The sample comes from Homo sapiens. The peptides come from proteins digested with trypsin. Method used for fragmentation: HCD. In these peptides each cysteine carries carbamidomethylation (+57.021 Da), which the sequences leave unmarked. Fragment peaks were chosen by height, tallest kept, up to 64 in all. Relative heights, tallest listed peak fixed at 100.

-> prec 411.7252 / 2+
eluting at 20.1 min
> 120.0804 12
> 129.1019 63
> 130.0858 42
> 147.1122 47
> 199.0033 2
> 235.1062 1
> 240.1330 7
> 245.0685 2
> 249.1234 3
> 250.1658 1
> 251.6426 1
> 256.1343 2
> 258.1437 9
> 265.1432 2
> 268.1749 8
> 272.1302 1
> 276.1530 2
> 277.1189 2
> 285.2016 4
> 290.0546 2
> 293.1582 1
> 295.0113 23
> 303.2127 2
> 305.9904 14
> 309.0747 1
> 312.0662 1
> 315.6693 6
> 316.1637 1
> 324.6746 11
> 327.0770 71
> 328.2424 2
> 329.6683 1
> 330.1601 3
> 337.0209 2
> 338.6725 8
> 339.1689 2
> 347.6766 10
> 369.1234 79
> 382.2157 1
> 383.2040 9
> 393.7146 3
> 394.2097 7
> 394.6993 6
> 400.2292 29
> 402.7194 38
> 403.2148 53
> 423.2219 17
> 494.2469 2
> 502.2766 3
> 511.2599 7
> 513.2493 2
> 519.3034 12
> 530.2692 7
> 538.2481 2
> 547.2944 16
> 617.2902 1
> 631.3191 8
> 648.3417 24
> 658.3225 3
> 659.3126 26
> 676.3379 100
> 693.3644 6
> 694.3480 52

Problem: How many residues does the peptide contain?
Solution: Residue count: 6.

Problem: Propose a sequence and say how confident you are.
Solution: KRDFEK
Confidence: 98%

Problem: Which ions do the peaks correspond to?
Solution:
y1 147.1122
y2 276.1530
y3 423.2219
y4 538.2481
y5 694.3480
y5++ 347.6766
b2 285.2016
b3 400.2292
b4 547.2944
b5 676.3379
b5++ 338.6725
y1-H2O 129.1019
y1-NH3 130.0858
y2-H2O 258.1437
b2-NH3 268.1749
b3-H2O 382.2157
b3-NH3 383.2040
b4-NH3 530.2692
b4-H2O++ 265.1432
b5-H2O 658.3225
b5-NH3 659.3126
b5-H2O++ 329.6683
b5-NH3++ 330.1601
a4 519.3034
a5 648.3417
parent-H2O++ 402.7194
parent-NH3++ 403.2148
internal FE-CO 249.1234
internal FE 277.1189
imm(F) 120.0804

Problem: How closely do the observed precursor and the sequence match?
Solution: Theory gives m/z 411.7271; the error is then -4.5 ppm.

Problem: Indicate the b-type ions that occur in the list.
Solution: b2, b3, b4 and b5.

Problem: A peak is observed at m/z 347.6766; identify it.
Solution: mz=347.6766; ion=y5++; description=the last 5 residues (RDFEK), charge 2+

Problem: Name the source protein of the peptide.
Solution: Secretagogin (SCGN, O76038), residues 199 to 204.